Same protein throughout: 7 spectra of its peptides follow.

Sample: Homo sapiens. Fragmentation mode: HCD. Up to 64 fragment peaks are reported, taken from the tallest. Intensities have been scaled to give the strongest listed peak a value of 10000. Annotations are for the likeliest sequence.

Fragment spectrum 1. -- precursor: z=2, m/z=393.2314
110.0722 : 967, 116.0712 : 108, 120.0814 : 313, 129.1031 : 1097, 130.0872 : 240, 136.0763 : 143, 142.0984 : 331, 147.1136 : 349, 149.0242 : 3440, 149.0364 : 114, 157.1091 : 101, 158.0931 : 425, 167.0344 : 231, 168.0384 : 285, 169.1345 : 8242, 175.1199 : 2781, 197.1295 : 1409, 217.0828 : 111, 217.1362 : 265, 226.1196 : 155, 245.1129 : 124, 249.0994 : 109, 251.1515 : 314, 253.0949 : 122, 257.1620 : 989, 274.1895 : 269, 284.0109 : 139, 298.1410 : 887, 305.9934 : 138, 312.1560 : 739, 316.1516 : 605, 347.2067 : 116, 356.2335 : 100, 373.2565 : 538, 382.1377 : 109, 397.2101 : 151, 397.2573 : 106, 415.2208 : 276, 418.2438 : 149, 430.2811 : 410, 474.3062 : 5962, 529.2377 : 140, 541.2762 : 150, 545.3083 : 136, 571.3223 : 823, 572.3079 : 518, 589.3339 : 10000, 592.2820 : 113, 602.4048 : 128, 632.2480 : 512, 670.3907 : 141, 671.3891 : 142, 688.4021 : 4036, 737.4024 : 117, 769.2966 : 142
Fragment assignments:
y1-H2O 157.1091
y1-NH3 158.0931
a2 169.1345
y1 175.1199
b2 197.1295
internal DT 217.0828
y2-NH3 257.1620
y2 274.1895
internal VDT-H2O 298.1410
b3 312.1560
internal VDT 316.1516
y3-NH3 356.2335
y3 373.2565
internal VDTV 415.2208
y4 474.3062
y5-H2O 571.3223
y5-NH3 572.3079
y5 589.3339
y6-H2O 670.3907
y6 688.4021
Best candidate: PVDTVVR
Reliability: very strong

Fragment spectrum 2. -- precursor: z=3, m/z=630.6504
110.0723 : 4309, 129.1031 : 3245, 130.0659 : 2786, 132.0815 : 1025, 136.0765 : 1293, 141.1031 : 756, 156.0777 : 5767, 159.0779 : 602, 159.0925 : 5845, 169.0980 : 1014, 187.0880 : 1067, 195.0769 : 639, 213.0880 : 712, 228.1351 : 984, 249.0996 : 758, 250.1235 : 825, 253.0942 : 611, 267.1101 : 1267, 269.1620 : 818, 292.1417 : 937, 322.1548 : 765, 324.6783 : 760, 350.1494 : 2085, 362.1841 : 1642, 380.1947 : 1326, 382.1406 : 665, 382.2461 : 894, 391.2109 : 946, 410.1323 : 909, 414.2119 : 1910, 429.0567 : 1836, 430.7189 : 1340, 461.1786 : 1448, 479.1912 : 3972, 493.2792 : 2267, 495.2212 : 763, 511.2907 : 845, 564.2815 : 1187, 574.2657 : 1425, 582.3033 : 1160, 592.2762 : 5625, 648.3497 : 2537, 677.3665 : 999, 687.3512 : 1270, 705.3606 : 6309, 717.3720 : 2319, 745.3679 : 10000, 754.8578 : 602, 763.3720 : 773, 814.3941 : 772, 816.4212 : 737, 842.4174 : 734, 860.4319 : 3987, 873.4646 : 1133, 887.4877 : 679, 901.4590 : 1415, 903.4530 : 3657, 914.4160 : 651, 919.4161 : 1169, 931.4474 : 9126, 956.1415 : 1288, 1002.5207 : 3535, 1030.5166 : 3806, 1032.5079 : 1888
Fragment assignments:
immonium H 110.0723
immonium Y 136.0765
internal PA-CO 141.1031
y1 156.0777
a2 159.0779
immonium W 159.0925
internal PA 169.0980
internal PD 213.0880
internal HE-H2O 249.0996
internal DH 253.0942
internal HE 267.1101
y2 269.1620
internal YW-CO 322.1548
y5++ 324.6783
internal YW 350.1494
internal HEI-H2O 362.1841
internal HEI 380.1947
internal DHE 382.1406
y3 382.2461
b4 414.2119
y7++ 430.7189
internal PDHE 479.1912
y4-H2O 493.2792
internal DHEI 495.2212
y4 511.2907
b6 582.3033
internal PDHEI 592.2762
y5 648.3497
internal PDHEIL 705.3606
a7 717.3720
b7 745.3679
b13++ 754.8578
y6 763.3720
y7-H2O 842.4174
y7 860.4319
a8 903.4530
b8-NH3 914.4160
b8 931.4474
a9 1002.5207
b9 1030.5166
Best candidate: DAARPAYWVPDHEILH
Reliability: very strong

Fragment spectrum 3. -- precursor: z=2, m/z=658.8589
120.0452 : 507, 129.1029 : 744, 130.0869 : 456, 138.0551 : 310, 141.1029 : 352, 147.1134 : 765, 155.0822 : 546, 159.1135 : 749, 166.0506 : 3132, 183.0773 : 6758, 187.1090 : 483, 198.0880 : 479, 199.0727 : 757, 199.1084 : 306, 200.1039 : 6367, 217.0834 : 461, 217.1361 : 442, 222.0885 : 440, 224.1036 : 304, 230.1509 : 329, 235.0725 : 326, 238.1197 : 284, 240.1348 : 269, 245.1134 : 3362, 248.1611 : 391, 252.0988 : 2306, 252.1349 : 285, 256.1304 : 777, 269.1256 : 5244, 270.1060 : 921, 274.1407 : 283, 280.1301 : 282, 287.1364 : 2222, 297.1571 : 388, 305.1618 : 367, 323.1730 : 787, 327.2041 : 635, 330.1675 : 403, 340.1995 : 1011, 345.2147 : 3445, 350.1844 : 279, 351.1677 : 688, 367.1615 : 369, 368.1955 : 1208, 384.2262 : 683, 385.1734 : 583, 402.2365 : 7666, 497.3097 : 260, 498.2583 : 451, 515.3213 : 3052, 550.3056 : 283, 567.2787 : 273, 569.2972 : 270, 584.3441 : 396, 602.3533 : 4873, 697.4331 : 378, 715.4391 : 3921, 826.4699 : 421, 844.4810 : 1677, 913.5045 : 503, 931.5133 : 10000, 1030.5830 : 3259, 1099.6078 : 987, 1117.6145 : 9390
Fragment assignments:
y1-H2O 129.1029
y1-NH3 130.0869
y1 147.1134
internal GP 155.0822
internal SV-CO 159.1135
b2-NH3 183.0773
internal SV 187.1090
internal SE-H2O 199.0727
internal PT 199.1084
b2 200.1039
internal SE 217.0834
y2-H2O 230.1509
internal GPT-H2O 238.1197
y2 248.1611
internal GPT 256.1304
b3-H2O 269.1256
b3-NH3 270.1060
internal SVS 274.1407
b3 287.1364
y3-H2O 327.2041
internal SEL 330.1675
y3 345.2147
b4-H2O 368.1955
y4-H2O 384.2262
y4 402.2365
y5-H2O 497.3097
y5 515.3213
y11-H2O++ 550.3056
y6-H2O 584.3441
y6 602.3533
y7-H2O 697.4331
y7 715.4391
y8-H2O 826.4699
y8 844.4810
y9-H2O 913.5045
y9 931.5133
y10 1030.5830
y11-H2O 1099.6078
y11 1117.6145
Best candidate: AQSVSELSLGPTK
Reliability: very strong

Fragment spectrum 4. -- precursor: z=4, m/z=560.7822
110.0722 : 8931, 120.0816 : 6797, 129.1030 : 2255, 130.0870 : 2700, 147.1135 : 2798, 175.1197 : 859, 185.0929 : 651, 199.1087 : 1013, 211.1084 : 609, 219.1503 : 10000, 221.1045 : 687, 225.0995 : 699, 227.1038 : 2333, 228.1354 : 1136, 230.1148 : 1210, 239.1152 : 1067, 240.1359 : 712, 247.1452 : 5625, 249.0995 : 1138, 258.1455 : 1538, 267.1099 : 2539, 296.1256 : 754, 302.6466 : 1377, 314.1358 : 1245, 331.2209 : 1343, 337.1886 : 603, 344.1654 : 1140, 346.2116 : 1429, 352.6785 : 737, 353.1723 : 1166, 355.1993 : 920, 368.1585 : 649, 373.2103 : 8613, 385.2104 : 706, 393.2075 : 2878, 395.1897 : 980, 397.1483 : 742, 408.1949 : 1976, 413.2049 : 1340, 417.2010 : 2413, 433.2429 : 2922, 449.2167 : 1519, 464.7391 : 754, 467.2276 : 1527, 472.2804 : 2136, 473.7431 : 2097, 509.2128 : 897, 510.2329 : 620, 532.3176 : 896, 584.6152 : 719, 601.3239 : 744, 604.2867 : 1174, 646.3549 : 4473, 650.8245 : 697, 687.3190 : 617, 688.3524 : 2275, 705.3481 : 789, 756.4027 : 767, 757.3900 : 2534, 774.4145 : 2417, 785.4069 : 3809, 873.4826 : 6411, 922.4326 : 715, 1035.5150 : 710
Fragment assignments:
immonium H 110.0722
y1-H2O 129.1030
y1-NH3 130.0870
y1 147.1135
internal PS 185.0929
internal PE-CO 199.1087
internal PE 227.1038
internal TQ 230.1148
a2 239.1152
b2-H2O 249.0995
y2-H2O 258.1455
b2 267.1099
internal PSE-H2O 296.1256
b5++ 302.6466
internal PSE 314.1358
b6-H2O++ 344.1654
b6++ 353.1723
y3-H2O 355.1993
b3 368.1585
y3 373.2103
y7++ 393.2075
internal GSDH 397.1483
b7-H2O++ 408.1949
internal PSEV 413.2049
b7++ 417.2010
b4-H2O 449.2167
b8-H2O++ 464.7391
b4 467.2276
y4 472.2804
b8++ 473.7431
y5 601.3239
b5 604.2867
b12-H2O++ 650.8245
b6-H2O 687.3190
y6 688.3524
y7 785.4069
Best candidate: HETVHTQLLGSDHPSEVPEK
Reliability: very strong

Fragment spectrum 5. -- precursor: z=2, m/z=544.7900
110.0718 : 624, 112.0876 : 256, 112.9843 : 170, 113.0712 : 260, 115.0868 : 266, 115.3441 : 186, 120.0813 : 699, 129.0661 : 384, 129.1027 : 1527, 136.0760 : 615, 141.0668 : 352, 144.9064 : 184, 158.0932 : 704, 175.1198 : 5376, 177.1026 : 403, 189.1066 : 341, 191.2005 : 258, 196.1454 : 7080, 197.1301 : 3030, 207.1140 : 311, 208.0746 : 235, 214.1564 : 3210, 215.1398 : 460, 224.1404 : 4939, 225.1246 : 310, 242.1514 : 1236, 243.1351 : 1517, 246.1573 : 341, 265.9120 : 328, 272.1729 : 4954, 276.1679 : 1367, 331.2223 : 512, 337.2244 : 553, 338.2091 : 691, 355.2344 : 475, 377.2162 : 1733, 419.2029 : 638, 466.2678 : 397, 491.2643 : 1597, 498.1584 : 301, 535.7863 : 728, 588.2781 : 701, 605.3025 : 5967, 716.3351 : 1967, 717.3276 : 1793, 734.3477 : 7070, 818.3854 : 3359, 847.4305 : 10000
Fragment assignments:
immonium R-NH3 112.0876
y1-NH3 158.0932
y1 175.1198
a2 214.1564
internal LE-CO 215.1398
b2-H2O 224.1404
b2-NH3 225.1246
b2 242.1514
internal LE 243.1351
y2 276.1679
b3-H2O 337.2244
b3-NH3 338.2091
b3 355.2344
y3 377.2162
b4-H2O 466.2678
y4 491.2643
parent-H2O++ 535.7863
y5-NH3 588.2781
y5 605.3025
y6-H2O 716.3351
y6 734.3477
y7 847.4305
Best candidate: QLLENNTTR
Reliability: very strong

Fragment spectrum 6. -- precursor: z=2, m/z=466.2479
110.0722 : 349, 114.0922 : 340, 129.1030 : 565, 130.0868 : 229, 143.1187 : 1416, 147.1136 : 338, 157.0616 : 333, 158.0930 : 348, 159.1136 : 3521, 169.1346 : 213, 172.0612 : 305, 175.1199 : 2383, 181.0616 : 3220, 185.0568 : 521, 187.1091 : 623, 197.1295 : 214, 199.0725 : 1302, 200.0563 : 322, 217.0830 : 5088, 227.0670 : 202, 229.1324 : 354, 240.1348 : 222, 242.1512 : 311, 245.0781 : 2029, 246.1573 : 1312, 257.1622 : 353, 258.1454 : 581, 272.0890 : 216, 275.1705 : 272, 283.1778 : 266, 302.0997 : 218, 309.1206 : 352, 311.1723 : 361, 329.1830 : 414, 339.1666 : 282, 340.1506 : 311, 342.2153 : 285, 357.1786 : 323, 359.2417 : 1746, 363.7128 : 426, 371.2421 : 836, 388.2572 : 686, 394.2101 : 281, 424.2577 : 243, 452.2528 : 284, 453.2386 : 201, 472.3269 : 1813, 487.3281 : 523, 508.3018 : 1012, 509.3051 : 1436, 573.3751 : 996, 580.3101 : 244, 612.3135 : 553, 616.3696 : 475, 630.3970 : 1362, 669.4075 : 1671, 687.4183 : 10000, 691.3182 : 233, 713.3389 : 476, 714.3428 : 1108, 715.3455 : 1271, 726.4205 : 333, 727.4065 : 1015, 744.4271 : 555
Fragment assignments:
y1-NH3 158.0930
y1 175.1199
a2 217.0830
b2-H2O 227.0670
y2-NH3 229.1324
b2 245.0781
y2 246.1573
b3 302.0997
internal GGTL 329.1830
y3-NH3 342.2153
y3 359.2417
y4 472.3269
y5 573.3751
y6 630.3970
y7-H2O 669.4075
y7 687.4183
Best candidate: DEGGTLIAR
Reliability: very strong

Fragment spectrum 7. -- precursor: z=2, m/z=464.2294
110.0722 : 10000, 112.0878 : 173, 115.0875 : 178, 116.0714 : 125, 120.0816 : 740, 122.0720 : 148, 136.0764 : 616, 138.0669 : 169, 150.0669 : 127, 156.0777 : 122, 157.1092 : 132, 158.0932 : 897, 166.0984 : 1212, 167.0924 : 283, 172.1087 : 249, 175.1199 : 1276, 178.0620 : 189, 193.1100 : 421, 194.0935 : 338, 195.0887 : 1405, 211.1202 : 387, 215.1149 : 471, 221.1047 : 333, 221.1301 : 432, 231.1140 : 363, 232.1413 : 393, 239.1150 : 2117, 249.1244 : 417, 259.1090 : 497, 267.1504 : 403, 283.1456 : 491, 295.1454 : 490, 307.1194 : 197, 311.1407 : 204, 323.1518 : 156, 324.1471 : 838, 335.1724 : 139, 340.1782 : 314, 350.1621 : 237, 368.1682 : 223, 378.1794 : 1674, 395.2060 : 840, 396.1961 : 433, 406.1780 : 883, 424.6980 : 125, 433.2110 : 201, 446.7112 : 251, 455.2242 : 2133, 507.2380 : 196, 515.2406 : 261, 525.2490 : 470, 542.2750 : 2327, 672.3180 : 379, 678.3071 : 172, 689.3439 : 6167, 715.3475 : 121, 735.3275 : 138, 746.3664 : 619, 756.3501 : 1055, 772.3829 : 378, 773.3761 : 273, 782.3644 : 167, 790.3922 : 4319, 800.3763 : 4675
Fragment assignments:
immonium H 110.0722
immonium R-NH3 112.0878
immonium F 120.0816
immonium Y 136.0764
y1-H2O 157.1092
y1-NH3 158.0932
y1 175.1199
a2 211.1202
y2-NH3 215.1149
b2-H2O 221.1047
internal TF-CO 221.1301
internal TF-H2O 231.1140
y2 232.1413
b2 239.1150
internal TF 249.1244
internal FF-CO 267.1504
internal FY-CO 283.1456
internal FF 295.1454
internal FY 311.1407
y3-NH3 378.1794
y3 395.2060
internal TFF 396.1961
parent-H2O++ 455.2242
b4-H2O 515.2406
y4-NH3 525.2490
y4 542.2750
y5-NH3 672.3180
b5-H2O 678.3071
y5 689.3439
b6-H2O 735.3275
y6-H2O 772.3829
y6 790.3922
Best candidate: HTFFYGR
Reliability: very strong

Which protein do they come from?
Zinc finger FYVE domain-containing protein 1 (ZFYVE1, Q9HBF4).

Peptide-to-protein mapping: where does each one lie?
HTFFYGR (199-205), HETVHTQLLGSDHPSEVPEK (319-338), QLLENNTTR (380-388), PVDTVVR (530-536), AQSVSELSLGPTK (568-580), DEGGTLIAR (671-679), DAARPAYWVPDHEILH (705-720).

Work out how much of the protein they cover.
81 of its 777 residues (10%).